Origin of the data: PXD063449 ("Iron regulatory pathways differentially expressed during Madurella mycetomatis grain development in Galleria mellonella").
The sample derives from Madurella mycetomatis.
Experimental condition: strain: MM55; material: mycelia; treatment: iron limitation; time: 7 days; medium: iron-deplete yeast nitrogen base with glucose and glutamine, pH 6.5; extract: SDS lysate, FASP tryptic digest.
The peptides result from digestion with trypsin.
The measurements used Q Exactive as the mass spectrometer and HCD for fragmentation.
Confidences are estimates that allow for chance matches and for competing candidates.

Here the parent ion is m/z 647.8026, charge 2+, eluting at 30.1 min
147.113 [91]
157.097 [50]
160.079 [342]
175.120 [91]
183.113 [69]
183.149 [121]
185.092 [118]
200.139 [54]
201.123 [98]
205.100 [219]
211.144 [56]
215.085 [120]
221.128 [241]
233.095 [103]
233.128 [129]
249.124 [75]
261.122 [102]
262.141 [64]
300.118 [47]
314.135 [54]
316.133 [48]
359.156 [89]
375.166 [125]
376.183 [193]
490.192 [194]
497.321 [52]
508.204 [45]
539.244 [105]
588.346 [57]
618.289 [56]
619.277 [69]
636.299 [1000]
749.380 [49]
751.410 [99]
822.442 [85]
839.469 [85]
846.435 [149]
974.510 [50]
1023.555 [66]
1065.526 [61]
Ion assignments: 147.113: y1 +K | 262.141: y2 +D | 376.183: y3 +N | 539.244: y4 +Y | 636.299: y5 +P | 749.380: y6 +I | 846.435: y7 +P | 233.095: b2 +MT | 359.156: y3-17 | 618.289: y5-18 | 619.277: y5-17 | 215.085: b2-18 | 316.133: b3-18 | 205.100: a2 | 183.149: int(PI-28) | 211.144: int(PI) | 233.128: int(PY-28) | 261.122: int(PY) | 314.135: int(TDP) | 375.166: int(PYN) | 490.192: int(PYND)
Peptide: MTTDPIPYNDK
Confidence: very strong
Mods: none | Formula: C56H87N13O20S | Error: -0.4 ppm | Bonds covered: 8 of 10 | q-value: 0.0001 | Protein match: Isocitrate dehydrogenase [NAD] subunit 2, mitochondrial (MMYC01_204388, A0A175W8K1) | Protein positions: 259-269 | Taxon: Madurella mycetomatis | Measured neutral mass: 1293.591 Da | Order taken from the database: M1-T2, T3-D4
Likely co-fragmented peptide: EVNEAYVNISR, charge 2, m/z 647.33; its peaks: 175.120: y1 | 588.346: y5 | 751.410: y6 | 822.442: y7 | 1065.526: y9